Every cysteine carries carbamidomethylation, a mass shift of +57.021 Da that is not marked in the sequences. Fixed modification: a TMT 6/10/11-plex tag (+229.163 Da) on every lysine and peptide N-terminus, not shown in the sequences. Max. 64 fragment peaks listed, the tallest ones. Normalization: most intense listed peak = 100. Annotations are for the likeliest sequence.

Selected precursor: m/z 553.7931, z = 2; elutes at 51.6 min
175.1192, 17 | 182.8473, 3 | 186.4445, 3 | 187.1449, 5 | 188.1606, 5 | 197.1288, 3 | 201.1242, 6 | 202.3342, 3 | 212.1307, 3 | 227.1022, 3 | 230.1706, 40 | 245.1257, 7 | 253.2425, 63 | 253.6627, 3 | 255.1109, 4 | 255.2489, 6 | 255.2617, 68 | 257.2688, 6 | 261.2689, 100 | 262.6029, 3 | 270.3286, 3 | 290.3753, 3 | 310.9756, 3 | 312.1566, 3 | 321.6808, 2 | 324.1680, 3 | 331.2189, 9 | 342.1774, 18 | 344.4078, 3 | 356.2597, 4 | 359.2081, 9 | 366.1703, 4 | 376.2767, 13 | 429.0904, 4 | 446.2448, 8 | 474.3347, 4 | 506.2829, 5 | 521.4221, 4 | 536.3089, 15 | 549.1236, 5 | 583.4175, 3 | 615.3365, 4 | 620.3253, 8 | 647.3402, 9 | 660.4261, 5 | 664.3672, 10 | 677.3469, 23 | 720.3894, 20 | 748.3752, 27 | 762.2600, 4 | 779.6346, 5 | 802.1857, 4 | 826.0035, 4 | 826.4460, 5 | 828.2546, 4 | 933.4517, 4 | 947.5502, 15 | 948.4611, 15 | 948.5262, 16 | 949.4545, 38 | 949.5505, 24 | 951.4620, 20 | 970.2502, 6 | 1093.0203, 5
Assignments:
* 175.1192 = y(1) +R
* 506.2829 = b(2) +EF
* 620.3253 = b(3) +N
* 677.3469 = b(4) +G
* 245.1257 = y(2)-NH3
* 342.1774 = y(3)-NH3
* 331.2189 = a(1)
* 230.1706 = tag ion
Candidate sequences:
  EFNGAPSR [0.98]
PTMs: only the fixed ones; Mass error: -0.2 ppm; Matched intensity: 17%; From protein: Heterogeneous nuclear ribonucleoprotein G (MGAL_10B022968, A0A8B6DM48); Protein positions: 394-401; Organism: Mytilus galloprovincialis; Measured neutral mass: 1105.572 Da

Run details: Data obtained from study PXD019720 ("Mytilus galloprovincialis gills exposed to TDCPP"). Material from Mytilus galloprovincialis was analysed. The proteins underwent trypsin digestion. Instrument used: LTQ Orbitrap Elite.